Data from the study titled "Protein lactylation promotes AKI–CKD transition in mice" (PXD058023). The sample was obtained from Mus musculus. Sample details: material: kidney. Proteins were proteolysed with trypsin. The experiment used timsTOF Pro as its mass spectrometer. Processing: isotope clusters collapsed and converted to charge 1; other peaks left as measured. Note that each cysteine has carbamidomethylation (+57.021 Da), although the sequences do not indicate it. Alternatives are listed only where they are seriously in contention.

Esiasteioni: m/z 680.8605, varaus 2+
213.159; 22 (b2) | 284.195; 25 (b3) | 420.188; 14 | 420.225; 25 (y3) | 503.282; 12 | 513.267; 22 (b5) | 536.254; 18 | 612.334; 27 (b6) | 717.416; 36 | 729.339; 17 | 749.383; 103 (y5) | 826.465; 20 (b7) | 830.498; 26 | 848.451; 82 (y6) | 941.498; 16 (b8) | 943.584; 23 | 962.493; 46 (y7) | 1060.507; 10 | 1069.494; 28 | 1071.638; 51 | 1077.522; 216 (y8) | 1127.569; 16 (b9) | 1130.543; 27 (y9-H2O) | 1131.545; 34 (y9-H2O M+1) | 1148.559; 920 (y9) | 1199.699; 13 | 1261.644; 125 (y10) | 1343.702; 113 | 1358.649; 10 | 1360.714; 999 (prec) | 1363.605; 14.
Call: VIADNVK[hydroxyisobutyryl]DWSK
Conf.: fairly confident
PTMs: hydroxyisobutyrylation on K7; Elemental formula: C61H97N15O20; Precursor mass error: +2.2 ppm; Matched intensity: 88%; From protein: Triosephosphate isomerase (Tpi1, P17751); Location: 150-160; Taxon: Mus musculus